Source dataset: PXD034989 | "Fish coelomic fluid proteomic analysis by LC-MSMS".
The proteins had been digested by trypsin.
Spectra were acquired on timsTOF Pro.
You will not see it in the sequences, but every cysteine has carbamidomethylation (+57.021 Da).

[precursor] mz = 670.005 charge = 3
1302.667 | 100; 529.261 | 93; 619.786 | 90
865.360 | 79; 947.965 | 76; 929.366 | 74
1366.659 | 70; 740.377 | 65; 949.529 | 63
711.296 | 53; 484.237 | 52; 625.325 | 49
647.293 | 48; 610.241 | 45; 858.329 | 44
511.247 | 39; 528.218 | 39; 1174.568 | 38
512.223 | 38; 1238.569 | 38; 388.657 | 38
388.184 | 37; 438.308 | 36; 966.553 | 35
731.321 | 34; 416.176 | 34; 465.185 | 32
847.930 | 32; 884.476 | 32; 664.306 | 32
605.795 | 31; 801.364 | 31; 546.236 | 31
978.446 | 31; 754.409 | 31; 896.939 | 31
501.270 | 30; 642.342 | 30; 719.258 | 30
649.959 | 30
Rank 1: LSDNVLKPVIAM(ox)TM(ox)CQR
Certainty: 99%
PTMs: oxidation on M12 and oxidation on M14; Chemical formula: C83H146N24O27S3; Observed mass: 2006.993 Da
Fragment assignments: internal SDNV 416.176, internal VLKP 438.308, y7 2+ 465.185, a5 501.270, b5-H2O 511.247, b5 529.261, y4 610.241, y10 2+ 619.786, b6-NH3 625.325, b6 642.342, y5-CH4SO 647.293, y5 711.296, y12 2+ 740.377, y6 858.329, y7-CH4SO 865.360, y7 929.366, y16 2+ 947.965, b9-NH3 949.529, b9 966.553, y8-CH4SO 978.446, y10-CH4SO 1174.568, y10 1238.569, y11-CH4SO 1302.667, y11 1366.659